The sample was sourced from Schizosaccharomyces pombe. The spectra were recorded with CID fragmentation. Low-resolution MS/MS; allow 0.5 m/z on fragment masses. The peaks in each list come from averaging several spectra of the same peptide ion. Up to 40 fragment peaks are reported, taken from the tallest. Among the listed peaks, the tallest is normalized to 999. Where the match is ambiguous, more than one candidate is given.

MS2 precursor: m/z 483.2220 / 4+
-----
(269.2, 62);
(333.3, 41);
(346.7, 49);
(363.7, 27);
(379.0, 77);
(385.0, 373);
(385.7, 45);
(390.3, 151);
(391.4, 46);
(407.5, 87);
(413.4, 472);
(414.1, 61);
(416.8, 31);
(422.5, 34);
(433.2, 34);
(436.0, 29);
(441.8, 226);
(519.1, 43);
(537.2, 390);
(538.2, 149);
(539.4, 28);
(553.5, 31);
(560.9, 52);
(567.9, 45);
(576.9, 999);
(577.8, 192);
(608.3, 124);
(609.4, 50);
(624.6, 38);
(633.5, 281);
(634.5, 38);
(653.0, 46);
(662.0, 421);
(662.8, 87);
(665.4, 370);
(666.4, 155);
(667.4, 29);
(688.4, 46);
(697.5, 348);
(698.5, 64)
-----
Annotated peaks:
ion	m/z
y3	390.3
y4	537.2
y5	608.3
y6	665.4
b10^2	576.9
b10^3	385.0
b11^2	633.5
b12^2	662.0
b12^3	441.8
b13^2	697.5
a3	413.4
y3 iso1	391.4
y4 iso1	538.2
y5 iso1	609.4
Likeliest peptide: M(ox)RHSAEHGDDIGAFGWK
Confidence: high
Other possibilities: -
Modified residues: oxidation on M1
Matched intensity: 75%
Protein match: Probable mannosyl-oligosaccharide glucosidase (SPAC6G10.09, O14255)
Order taken from the database: M1-D10, G15-K17